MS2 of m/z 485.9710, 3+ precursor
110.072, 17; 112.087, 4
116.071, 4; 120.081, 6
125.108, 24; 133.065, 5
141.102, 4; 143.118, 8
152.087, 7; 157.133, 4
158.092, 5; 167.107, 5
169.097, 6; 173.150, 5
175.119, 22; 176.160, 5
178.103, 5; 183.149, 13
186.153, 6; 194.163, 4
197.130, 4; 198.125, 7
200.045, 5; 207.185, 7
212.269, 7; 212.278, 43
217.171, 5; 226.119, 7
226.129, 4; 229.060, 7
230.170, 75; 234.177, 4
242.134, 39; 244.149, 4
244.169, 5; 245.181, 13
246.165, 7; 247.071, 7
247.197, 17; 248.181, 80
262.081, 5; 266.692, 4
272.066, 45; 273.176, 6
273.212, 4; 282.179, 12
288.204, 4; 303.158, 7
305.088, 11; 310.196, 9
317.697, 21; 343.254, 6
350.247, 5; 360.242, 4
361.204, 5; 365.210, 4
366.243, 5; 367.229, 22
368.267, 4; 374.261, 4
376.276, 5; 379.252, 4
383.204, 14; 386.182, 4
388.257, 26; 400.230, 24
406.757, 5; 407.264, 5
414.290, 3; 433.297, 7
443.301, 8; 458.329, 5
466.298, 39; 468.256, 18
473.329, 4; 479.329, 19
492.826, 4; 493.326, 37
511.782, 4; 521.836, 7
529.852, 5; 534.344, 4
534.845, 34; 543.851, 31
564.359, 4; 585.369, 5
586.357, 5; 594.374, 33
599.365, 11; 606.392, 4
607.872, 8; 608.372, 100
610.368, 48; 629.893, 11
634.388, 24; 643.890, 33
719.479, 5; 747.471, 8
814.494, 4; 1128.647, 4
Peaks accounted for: 175.119 (y1) | 400.230 (y3) | 610.368 (y5) | 367.229 (b1) | 466.298 (b2) | 282.179 (b3 2+) | 634.388 (b4) | 317.697 (b4 2+) | 747.471 (b5) | 158.092 (y1-NH3) | 383.204 (y3-NH3) | 273.176 (b3-H2O 2+) | 606.392 (a4) | 719.479 (a5) | 110.072 (H immonium) | 112.087 (R-NH3 immonium) | 230.170 (tag ion)
Peptide matches:
1. (+229.16)-HVPALVPLPQR (confident)
Modified residues: a TMT 6/10/11-plex tag on the N-terminus
Error: -0.9 ppm
Backbone bonds with an ion: 8 of 10
Source protein: DUF4335 domain-containing protein (Synpcc7942_2456, Q31KD3)
Taxon: Synechococcus elongatus
Order not shown by the fragments: P7-L8, P9-Q10

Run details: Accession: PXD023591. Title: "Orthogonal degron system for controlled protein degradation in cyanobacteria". The sample was taken from Synechococcus elongatus PCC 7942 = FACHB-805. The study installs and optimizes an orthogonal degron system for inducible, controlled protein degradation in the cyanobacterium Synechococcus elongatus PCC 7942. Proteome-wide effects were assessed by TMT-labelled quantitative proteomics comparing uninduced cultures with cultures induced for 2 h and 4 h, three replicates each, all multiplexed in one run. Conditions of this sample: strain: PCC 7942; method: TMT labelling, nanoLC-MS/MS Q Exactive HF-X, HCD DDA; mixed conditions: uninduced, 2 h induced, 4 h induced degron system (3 replicates each). Protein digestion was performed with trypsin.